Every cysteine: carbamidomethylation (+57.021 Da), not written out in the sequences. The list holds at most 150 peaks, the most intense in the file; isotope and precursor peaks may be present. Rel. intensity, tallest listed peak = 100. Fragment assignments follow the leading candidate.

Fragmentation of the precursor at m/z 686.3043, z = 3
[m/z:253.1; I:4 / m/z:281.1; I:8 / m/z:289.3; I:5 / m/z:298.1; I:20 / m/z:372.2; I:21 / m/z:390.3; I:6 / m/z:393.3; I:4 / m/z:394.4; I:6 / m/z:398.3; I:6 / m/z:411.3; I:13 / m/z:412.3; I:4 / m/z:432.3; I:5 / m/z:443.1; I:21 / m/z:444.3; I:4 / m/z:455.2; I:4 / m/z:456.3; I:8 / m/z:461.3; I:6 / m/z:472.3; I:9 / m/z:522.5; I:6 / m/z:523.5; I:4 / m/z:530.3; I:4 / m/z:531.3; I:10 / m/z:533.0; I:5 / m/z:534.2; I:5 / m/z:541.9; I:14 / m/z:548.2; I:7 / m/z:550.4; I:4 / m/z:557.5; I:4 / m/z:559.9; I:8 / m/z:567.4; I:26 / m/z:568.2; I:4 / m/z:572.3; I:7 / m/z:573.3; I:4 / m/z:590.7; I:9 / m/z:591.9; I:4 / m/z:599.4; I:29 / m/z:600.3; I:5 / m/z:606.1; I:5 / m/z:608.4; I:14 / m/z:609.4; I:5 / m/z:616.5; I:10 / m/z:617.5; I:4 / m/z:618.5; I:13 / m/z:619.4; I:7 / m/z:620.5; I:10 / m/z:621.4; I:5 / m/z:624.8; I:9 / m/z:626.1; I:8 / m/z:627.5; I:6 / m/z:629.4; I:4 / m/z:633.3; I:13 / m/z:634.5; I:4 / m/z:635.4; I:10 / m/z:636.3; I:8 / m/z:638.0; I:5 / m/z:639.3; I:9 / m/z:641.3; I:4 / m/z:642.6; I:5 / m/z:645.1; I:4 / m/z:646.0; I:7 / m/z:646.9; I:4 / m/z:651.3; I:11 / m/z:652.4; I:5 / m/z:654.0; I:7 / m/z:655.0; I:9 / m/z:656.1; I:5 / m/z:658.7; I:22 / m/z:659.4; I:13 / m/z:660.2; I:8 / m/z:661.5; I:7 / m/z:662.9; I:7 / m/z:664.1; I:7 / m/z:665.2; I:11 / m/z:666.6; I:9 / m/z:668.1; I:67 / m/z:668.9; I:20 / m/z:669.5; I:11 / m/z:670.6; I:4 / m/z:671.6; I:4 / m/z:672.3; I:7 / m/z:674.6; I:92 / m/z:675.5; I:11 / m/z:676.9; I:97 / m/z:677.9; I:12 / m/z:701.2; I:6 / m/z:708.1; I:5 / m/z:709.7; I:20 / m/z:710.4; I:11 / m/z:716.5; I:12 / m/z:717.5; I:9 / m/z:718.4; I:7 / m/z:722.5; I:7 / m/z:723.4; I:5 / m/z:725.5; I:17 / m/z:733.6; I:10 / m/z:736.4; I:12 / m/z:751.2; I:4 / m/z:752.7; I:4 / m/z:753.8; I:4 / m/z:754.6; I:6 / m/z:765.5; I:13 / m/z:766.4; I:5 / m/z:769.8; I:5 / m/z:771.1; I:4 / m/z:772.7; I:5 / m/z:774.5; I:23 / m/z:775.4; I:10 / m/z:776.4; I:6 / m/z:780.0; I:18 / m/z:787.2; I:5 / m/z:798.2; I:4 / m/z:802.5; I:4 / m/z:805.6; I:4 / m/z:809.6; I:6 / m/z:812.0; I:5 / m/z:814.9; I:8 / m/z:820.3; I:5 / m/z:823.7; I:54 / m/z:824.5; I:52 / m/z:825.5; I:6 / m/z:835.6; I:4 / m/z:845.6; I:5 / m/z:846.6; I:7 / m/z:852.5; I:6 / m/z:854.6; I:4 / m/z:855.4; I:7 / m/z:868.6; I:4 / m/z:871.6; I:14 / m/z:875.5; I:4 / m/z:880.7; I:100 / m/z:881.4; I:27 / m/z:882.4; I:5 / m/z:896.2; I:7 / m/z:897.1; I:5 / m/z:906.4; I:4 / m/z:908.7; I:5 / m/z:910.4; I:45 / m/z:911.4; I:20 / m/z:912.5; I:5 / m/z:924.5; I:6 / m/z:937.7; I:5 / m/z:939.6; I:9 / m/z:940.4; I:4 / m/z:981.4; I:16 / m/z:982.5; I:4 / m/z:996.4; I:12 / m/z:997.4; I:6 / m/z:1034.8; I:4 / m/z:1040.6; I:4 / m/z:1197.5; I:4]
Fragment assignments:
608.4  y5
939.6  y8 +SED
996.4  y9 +G
567.4  y10++ +H
624.8  y11++ +D
709.7  y13++ +GI
774.5  y14++ +E
823.7  y15++ +V
880.7  y16++ +I
298.1  b2 +CH
411.3  b3 +I
639.3  b5 +VE
924.5  b8 +GID
531.3  b9++ +H
668.1  b12++ +GSE
725.5  b13++ +D
716.5  b13-H2O++
412.3  b3 isotope
609.4  y5 isotope
940.4  y8 isotope
997.4  y9 isotope
Top hit: CHIVEGIDHGSEDMQTTK (99%)
Mods: only the fixed ones | Elemental formula: C83H133N25O32S2 | Calculated mass: 2055.8990 Da | Share of listed intensity explained: 27% | Backbone bonds with an ion: 10 of 17 | Protein's organism: Magallana gigas | Precursor neutral mass: 2055.891 Da | Order taken from the database: C1-H2, G6-I7, S11-E12, M14-K18

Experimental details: organism=Magallana gigas. Sample conditions: material: gill mitochondria; extract: phosphoprotein-enriched mitochondrial proteins. Digestion enzyme: trypsin. Expect fragment mass errors of up to 0.5 m/z.